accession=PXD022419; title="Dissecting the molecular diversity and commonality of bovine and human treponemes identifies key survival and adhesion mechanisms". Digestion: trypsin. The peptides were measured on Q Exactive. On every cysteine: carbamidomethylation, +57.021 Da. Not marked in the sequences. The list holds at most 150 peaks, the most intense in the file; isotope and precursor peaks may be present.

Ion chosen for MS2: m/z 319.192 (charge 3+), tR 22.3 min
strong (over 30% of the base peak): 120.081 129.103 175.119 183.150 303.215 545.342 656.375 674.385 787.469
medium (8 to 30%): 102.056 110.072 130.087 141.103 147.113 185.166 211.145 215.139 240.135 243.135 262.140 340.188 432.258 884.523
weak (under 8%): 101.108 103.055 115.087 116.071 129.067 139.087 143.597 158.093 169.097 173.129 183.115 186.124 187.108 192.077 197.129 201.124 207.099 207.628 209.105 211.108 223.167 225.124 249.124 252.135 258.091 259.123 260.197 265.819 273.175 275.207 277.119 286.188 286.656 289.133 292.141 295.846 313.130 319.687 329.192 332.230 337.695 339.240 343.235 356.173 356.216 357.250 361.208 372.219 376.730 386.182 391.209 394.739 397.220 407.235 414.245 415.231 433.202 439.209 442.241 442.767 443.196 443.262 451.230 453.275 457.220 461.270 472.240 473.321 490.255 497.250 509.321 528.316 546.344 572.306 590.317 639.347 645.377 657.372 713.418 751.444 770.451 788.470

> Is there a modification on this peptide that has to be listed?
Negative.

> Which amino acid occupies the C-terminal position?
Residue: arginine (R).

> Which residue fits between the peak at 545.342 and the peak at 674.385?
The observed gap, 129.043, agrees with the residue mass of glutamate (E), 129.043.

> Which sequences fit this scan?
APIEIEKR (prob. 99%)

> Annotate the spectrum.
101.108 is immonium K, 102.056 is immonium E, 141.103 is a2, 143.597 is y2-NH3++, 158.093 is y1-NH3, 169.097 is b2, 175.119 is y1, 207.628 is y3-H2O++, 273.175 is y4++, 286.188 is y2-NH3, 303.215 is y2, 337.695 is y5++, 340.188 is int. PIE, 356.216 is int. IEI, 414.245 is y3-H2O, 415.231 is y3-NH3, 432.258 is y3, 442.767 is y7++, 453.275 is int. PIEI, 528.316 is y4-NH3, 545.342 is y4, 546.344 is y4 isotope, 656.375 is y5-H2O, 657.372 is y5-H2O isotope, 674.385 is y5, 787.469 is y6, 788.470 is y6 isotope, 884.523 is y7

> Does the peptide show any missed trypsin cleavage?
No cut occurred after K7, so the count is 1.